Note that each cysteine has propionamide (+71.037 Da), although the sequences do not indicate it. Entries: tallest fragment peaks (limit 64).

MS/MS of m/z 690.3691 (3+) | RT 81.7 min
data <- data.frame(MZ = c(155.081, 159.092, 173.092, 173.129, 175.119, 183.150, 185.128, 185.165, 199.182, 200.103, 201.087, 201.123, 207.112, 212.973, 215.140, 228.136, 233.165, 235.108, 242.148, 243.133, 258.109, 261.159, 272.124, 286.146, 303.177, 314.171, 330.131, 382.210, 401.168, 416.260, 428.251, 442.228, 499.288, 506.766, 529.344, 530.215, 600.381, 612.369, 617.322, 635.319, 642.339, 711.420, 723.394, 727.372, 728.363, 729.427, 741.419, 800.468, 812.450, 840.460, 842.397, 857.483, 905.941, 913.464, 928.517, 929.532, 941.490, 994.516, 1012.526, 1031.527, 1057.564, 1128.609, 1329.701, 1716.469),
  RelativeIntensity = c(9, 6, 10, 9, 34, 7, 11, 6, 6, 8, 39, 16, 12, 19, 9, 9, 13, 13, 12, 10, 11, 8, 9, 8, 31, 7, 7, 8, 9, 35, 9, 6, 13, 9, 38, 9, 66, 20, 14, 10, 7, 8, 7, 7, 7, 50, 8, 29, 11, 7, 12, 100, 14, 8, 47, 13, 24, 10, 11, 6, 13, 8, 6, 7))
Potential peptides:
1. VSLQALEAEAEAGAEALLQR, probability 99%
Modifications: none
Formula: C88H149N25O32
Backbone bonds with an ion: 16 of 19
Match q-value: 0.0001
Protein match: NHS like 3 (NHSL3, A0A3Q1MXQ4)
Precursor neutral mass: 2068.085 Da
Stretches of unproven order: V1-Q4
Labelled peaks: 173.09 int(EA-CO) | 173.13 int(SL-CO) | 175.12 y1 | 185.13 int(AL) | 200.10 int(QA) | 201.09 int(EA) | 201.12 int(SL) | 215.14 int(LE-CO) | 242.15 int(LQ) | 243.13 int(LE) | 258.11 int(EAG) | 272.12 int(AEA) | 286.15 y2-NH3 | 303.18 y2 | 314.17 int(ALE) | 330.13 int(EAE) | 401.17 int(EAEA) | 416.26 y3 | 428.25 b4 | 442.23 int(QALE) | 499.29 b5 | 529.34 y4 | 600.38 y5 | 612.37 b6 | 711.42 y6-H2O | 723.39 b7-H2O | 729.43 y6 | 741.42 b7 | 800.47 y7 | 812.45 b8 | 840.46 y8-NH3 | 857.48 y8 | 928.52 y9 | 941.49 b9 | 994.52 b10-H2O | 1012.53 b10 | 1057.56 y10 | 1128.61 y11

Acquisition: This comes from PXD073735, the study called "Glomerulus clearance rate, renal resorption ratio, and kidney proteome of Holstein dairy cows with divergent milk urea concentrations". This one is from Bos taurus. Experimental condition: strain: German Holstein; material: kidney cortex and medulla; medium: total mixed ration, 15% crude protein. Proteins were proteolysed with trypsin. Source instrument: Q Exactive HF.